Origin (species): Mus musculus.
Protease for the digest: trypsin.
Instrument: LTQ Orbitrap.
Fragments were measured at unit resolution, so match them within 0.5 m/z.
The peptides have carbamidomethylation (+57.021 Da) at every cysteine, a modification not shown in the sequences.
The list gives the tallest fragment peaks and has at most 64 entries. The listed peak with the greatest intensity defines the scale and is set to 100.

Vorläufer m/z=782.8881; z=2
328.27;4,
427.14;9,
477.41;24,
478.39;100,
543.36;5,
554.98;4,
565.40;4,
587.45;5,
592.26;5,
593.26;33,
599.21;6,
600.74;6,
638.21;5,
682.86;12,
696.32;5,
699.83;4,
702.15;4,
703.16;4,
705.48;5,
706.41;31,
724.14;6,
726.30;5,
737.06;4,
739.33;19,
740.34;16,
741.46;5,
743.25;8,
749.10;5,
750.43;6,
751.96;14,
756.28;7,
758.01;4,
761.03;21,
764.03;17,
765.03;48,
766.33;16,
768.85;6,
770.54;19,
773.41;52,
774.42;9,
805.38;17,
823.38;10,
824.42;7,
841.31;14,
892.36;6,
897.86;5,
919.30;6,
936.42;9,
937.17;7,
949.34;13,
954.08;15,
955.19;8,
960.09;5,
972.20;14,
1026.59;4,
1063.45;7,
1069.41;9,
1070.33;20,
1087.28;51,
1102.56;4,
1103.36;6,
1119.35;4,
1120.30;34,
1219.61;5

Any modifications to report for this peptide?
Yes: a heavy SILAC label on R17.

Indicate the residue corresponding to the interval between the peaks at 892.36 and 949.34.
Between the peaks lies a gap of 56.98, matching glycine (G), for which the residue mass is 57.02.

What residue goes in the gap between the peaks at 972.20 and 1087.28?
The match is aspartate (D): gap 115.08, residue mass 115.03.

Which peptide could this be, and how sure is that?
SGGGSVGNGSVLDPAER[Label:13C(6)] (99%)

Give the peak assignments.
y4 (478.39); precursor-H2O 2+ (773.41); b13 (1087.28); y11 (1120.30); y5 (593.26); y6 (706.41); b13-NH3 (1070.33); y16 2+ (739.33); y7 (805.38); b11-H2O (841.31); b12 (972.20); y9 (949.34); b13-H2O (1069.41); b6-H2O (427.14); b10-NH3 (743.25); y10 (1063.45); y11-NH3 (1103.36); y8 (892.36); b8-NH3 (599.21); y12 (1219.61); y11-H2O (1102.56)